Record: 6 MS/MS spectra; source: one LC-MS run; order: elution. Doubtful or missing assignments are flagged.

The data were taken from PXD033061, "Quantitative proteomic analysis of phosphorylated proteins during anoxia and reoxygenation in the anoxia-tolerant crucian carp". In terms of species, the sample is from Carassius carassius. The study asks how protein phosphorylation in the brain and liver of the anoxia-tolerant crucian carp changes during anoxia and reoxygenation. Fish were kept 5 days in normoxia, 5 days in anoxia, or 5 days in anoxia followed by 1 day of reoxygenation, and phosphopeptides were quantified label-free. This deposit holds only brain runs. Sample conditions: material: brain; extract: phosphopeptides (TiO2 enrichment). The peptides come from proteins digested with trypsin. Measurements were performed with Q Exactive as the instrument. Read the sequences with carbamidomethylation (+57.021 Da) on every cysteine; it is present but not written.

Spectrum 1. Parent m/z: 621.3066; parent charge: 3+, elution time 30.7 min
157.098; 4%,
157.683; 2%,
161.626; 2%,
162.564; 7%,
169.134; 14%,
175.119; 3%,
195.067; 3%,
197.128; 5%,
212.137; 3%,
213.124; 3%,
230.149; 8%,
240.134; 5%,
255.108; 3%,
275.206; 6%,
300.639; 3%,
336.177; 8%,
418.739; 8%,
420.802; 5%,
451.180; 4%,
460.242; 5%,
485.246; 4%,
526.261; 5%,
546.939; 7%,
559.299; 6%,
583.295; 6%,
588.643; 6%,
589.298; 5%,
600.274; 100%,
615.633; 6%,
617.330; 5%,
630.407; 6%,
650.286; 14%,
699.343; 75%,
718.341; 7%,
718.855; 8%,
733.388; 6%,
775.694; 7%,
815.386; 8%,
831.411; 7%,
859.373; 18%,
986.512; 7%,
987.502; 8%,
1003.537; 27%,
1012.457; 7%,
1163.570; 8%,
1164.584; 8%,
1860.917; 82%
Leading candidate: DRVNDVCSNGDELIKK
Probability: 90%
Calculated monoisotopic mass: 1860.9000 Da
Bonds covered: 6 of 15
Fragment annotation: y2+ +KK 275.206, y5+ +ELI 630.407, y9+ 1003.537, y10+ +C 1163.570, b4+ 485.246, b5+ +D 600.274, b5++ 300.639, b6+ +V 699.343, b7+ +C 859.373, y9-NH3+ 986.512, b2-NH3+ 255.108, p-NH3+++ 615.633

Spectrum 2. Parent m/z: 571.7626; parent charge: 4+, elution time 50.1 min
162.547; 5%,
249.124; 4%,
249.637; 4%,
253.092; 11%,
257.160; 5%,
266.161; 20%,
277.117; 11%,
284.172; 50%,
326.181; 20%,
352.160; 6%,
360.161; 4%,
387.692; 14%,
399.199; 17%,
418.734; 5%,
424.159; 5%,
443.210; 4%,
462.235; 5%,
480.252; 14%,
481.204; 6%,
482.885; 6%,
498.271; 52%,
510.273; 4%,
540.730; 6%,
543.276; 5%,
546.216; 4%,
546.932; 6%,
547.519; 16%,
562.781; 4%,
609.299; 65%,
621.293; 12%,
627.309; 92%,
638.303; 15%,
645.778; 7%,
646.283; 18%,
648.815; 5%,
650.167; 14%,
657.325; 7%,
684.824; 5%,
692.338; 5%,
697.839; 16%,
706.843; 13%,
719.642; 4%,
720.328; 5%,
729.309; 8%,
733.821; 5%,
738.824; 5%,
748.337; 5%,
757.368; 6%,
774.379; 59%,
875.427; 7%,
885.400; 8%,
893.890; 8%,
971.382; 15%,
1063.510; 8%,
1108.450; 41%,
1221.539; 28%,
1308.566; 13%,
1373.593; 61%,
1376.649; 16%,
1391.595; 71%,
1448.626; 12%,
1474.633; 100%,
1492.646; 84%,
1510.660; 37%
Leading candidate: KQS[Phospho]PSYEAHLSTTFEVDHK
Probability: 95%
Calculated monoisotopic mass: 2283.0209 Da
Bonds covered: 14 of 18
Fragment annotation: y2+ +HK 284.172, y3+ +D 399.199, y4+ +V 498.271, y4++ 249.637, y5+ +E 627.309, y6+ +F 774.379, y6++ 387.692, y7+ +T 875.427, y9+ +ST 1063.510, y11++ +HL 657.325, y12+++ +A 462.235, y13++ +E 757.368, b2+ +KQ 257.160, b3+ +S[Phospho] 424.159, b8+ 971.382, b9+ +H 1108.450, b10+ +L 1221.539, b11+ +S 1308.566, b13+ +TT 1510.660, b15++ +FE 893.890, y2-H2O+ 266.161, y4-H2O+ 480.252, y5-H2O+ 609.299, y11-NH3++ 648.815, b3-H3PO4+ 326.181, b5-H3PO4+ 510.273, b9-NH3++ 546.216, b11-H2O++ 645.778, b12-H2O+ 1391.595, b13-H2O+ 1492.646, b13-H3PO4++ 706.843, int(TF) 249.124, int(DH) 253.092, int(FE) 277.117, int(VDH) 352.160, int(EVDH) 481.204

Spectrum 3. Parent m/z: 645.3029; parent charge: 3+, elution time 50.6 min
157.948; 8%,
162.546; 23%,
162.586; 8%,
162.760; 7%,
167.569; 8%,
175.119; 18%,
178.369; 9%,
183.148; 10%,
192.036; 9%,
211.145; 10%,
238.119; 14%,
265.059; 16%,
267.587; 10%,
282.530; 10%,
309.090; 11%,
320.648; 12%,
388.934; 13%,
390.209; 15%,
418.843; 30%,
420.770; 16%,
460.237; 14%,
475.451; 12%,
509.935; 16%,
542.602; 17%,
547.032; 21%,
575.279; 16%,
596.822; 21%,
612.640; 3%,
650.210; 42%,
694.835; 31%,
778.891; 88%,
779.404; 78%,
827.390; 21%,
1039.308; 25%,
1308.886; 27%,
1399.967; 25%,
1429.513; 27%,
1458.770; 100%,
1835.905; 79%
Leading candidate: LPS[Phospho]PAGSVKAS[Phospho]PELQHR
Probability: 90%
Calculated monoisotopic mass: 1932.8860 Da
Bonds covered: 5 of 16
Fragment annotation: y1+ +R 175.119, y6+ 779.404, y6++ 390.209, y12++ 694.835, y14++ +PA 778.891, b2+ +LP 211.145, y8-H3PO4++ 460.237, y14-H3PO4+ 1458.770, a2+ 183.148, p-H3PO4+++ 612.640

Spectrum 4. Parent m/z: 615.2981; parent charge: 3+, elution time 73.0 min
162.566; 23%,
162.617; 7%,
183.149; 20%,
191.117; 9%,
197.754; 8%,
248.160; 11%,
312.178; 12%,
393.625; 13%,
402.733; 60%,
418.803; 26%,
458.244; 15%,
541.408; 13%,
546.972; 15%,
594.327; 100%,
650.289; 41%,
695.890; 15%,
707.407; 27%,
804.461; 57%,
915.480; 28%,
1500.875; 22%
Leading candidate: VDKQDS[Phospho]LSSPIAFQTK
Probability: 45%
Close rivals: VDKQDSLS[Phospho]SPIAFQTK (prob. 25%); VDKQDSLSS[Phospho]PIAFQTK (prob. 20%)
The peaks do not settle the modification site.
Fragment annotation for the leading candidate: y2+ +TK 248.160, y5+ +AFQ 594.327, y6+ +I 707.407, y7+ +P 804.461, y7++ 402.733

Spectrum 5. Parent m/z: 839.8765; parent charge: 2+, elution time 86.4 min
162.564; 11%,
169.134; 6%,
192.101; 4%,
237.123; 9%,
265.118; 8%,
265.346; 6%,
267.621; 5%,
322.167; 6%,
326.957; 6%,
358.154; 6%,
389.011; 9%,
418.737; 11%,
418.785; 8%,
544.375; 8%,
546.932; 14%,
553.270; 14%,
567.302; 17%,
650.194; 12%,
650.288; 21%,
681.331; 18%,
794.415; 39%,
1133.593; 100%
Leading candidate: YTS[Phospho]NPELLQYSAGR
Probability: 85%
Calculated monoisotopic mass: 1677.7400 Da
Bonds covered: 5 of 13
Fragment annotation: y5+ 553.270, y6+ +Q 681.331, y7+ +L 794.415, y10+ +PEL 1133.593, y10++ 567.302, b2+ +YT 265.118, a2+ 237.123

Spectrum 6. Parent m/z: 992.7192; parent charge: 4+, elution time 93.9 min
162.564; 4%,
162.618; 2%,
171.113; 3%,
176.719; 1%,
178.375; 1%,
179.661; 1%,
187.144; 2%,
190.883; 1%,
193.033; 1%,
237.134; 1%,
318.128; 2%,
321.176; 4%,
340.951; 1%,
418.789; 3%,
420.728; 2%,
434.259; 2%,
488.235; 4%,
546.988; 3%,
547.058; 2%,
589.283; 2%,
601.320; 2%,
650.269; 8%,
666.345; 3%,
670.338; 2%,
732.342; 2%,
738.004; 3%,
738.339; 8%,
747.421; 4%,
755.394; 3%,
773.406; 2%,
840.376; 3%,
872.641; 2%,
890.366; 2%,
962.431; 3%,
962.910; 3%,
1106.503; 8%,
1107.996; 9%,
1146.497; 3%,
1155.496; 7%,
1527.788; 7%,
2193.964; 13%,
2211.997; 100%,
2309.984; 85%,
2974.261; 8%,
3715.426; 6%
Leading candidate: AVSETLTESKPTSITLPSSDSQAS[Phospho]VEDDQHEALLSSK
Probability: 90%
Calculated monoisotopic mass: 3966.8471 Da
Bonds covered: 10 of 36
Fragment annotation: y3+ +SSK 321.176, y4+ +L 434.259, y7+ +EAL 747.421, y17++ 962.431, y21+ 2309.984, y21++ 1155.496, b2+ +AV 171.113, b5+ +SET 488.235, b6+ +L 601.320, b13++ 666.345, b15++ +IT 773.406, y21-H3PO4+ 2211.997, y21-H3PO4++ 1106.503, y21-H2O++ 1146.497, b15-H2O+ 1527.788, int(SET) 318.128